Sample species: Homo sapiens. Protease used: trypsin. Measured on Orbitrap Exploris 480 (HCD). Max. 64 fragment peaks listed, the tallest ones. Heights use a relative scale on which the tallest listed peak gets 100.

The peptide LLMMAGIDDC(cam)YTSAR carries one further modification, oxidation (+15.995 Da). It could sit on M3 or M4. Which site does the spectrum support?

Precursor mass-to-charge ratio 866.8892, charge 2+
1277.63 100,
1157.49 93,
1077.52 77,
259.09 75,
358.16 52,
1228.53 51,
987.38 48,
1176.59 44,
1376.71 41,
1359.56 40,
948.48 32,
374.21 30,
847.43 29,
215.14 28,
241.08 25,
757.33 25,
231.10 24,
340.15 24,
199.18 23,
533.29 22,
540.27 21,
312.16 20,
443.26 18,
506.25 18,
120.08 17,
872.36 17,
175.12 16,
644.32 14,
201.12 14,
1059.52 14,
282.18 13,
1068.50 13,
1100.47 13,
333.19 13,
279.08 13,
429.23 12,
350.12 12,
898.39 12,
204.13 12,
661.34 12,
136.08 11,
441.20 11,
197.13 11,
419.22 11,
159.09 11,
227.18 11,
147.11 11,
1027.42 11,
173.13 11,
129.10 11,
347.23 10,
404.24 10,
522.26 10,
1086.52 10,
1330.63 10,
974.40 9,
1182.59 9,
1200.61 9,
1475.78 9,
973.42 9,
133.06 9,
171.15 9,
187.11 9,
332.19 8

The residue carrying it is M3: LLM(ox)MAGIDDC(cam)YTSAR. There is a fit between b3 at 374.21 and y12 at 1359.56 and M3, and none between b3 at 374.21 and y12 at 1359.56 and M4.

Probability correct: 0.99
Ions assigned: y10 (1157.49), y11 (1228.53), y8 (987.38), y12 (1359.56), b3 (374.21), y6 (757.33), a2 (199.18), y7 (872.36), y1 (175.12), y9 (1100.47), y3 (333.19), M(ox)MA internal (350.12), Imm-Y (136.08), b2 (227.18)
Likely co-fragmented peptide: EEVVTVETWQEGSLK [z=2] - y1 (147.11), b2 (259.09), y3 (347.23), b3 (358.16), y5 (533.29), y7 (847.43), y8 (948.48), y9 (1077.52), y10 (1176.59), y11 (1277.63), y12 (1376.71), y13 (1475.78)